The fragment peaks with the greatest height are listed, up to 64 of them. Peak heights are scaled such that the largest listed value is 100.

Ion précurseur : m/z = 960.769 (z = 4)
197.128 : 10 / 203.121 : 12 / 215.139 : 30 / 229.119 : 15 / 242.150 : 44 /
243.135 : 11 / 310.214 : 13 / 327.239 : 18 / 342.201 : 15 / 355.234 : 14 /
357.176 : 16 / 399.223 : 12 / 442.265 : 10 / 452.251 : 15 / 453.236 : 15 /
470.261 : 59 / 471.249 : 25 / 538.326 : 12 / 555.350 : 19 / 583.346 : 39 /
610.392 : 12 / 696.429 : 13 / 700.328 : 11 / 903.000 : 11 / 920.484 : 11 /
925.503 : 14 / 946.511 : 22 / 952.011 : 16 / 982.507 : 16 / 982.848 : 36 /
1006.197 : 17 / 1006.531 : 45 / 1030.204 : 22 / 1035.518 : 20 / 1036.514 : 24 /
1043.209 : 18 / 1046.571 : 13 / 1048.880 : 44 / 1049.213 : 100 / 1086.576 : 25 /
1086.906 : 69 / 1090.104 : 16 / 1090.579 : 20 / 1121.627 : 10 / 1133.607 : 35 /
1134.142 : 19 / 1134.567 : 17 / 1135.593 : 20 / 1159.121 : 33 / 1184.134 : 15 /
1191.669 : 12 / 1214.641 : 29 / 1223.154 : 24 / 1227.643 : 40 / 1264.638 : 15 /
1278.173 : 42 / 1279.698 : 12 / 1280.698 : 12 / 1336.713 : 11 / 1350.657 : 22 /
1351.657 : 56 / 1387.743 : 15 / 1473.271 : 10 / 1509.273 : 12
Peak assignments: b3 at 242.150, a4 at 327.239, int LID at 342.201, b4 at 355.234, int GLID at 399.223, a5 at 442.265, b5-H2O at 452.251, b5 at 470.261, a6 at 555.350, b6 at 583.346, b7 at 696.429, y26+++ at 982.507, y26+++ isotope at 982.848, y27+++ at 1006.197, y27+++ isotope at 1006.531, y29+++ at 1048.880, y29+++ isotope at 1049.213, y30+++ at 1086.576, y30+++ isotope at 1086.906, y20++ at 1159.121, y10 at 1191.669, y21-NH3++ at 1214.641, y21++ at 1223.154, b14-H2O at 1264.638, y22++ at 1279.698, y23++ at 1336.713, y26++ at 1473.271
Best hit: AGLIDILGAAGDTNIQGEDQQKLDVLANEKFIQTLK [90%]
Elemental formula: C168H279N45O57
Monoisotopic mass: 3839.0316 Da
Source protein: Fructose-1,6-bisphosphatase class 1 (fbp, F0RBF1)
Position in protein: 47-82
Taxon: Cellulophaga lytica
Measured neutral mass: 3839.047 Da
Residues the ladder does not order: A1-L3, G8-A9, G11-T13, G17-L26, A27-K36

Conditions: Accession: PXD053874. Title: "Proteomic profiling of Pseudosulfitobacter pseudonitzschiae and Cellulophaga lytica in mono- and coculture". Species listed for the study: Cellulophaga lytica and Pseudosulfitobacter pseudonitzschiae. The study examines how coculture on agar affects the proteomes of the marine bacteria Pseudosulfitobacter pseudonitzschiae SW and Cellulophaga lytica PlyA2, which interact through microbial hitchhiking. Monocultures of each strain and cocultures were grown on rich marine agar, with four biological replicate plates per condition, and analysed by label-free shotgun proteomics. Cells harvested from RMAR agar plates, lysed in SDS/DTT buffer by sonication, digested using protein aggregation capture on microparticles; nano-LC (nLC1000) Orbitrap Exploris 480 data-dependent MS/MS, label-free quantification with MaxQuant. Experimental condition: material: cells from agar colonies; medium: RMAR agar (1.2% agar). Proteolysis was carried out with trypsin. Fragmentation by HCD; spectra measured on Orbitrap Exploris 480.